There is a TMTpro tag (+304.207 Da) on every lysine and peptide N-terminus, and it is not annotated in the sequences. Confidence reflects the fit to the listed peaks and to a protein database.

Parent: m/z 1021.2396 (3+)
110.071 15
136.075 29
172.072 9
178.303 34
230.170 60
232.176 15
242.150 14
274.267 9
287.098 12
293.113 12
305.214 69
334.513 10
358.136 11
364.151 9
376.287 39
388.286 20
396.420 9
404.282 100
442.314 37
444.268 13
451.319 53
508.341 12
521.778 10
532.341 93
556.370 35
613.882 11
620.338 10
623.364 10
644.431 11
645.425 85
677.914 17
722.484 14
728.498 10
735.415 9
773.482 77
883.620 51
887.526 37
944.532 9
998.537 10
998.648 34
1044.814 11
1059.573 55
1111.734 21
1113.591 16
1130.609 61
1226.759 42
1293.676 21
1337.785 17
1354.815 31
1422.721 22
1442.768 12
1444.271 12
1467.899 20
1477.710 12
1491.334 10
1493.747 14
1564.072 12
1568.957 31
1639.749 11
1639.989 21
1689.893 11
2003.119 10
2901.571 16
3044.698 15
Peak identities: 451.319 (y1); 883.620 (y2); 442.314 (y2 2+); 998.648 (y3); 1111.734 (y4); 556.370 (y4 2+); 1226.759 (y5); 613.882 (y5 2+); 1354.815 (y6); 677.914 (y6 2+); 1467.899 (y7); 1568.957 (y8); 1639.989 (y9); 2003.119 (y12); 404.282 (b1); 532.341 (b2); 645.425 (b3); 773.482 (b4); 887.526 (b5); 1059.573 (b7); 1130.609 (b8); 1293.676 (b9); 1422.721 (b10); 1493.747 (b11); 1337.785 (y6-NH3); 1113.591 (b8-NH3); 376.287 (a1); 172.072 (int(NG)); 242.150 (int(QL)); 287.098 (int(NGD)); 293.113 (int(YE)); 358.136 (int(NGDA)); 364.151 (int(AYE)); 136.075 (Imm-Y); 305.214 (tag ion)
Peptide call: VQLQNGDAYEATIQDIDKK, 99%
Mods: only the fixed ones
Molecular formula: C116[13C]21H224N28[15N]6O43
Error: +1.8 ppm
Explained intensity: 75%
Cleavages seen: 17 of 18
Protein: Serine protease HTRA3 (Htra3, Q9D236)
Location: 213-231
Taxon: Mus musculus
Measured neutral mass: 3060.697 Da
Order not fixed by the main ion series: G6-D7

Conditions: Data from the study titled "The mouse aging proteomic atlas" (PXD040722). The sample comes from Mus musculus. Sample details: strain: C57BL/6J; genotype: wild type; mixed in run: ages 6, 15, 24 and 30 months. The peptides result from digestion with trypsin. The peptides were measured on Orbitrap Fusion Lumos.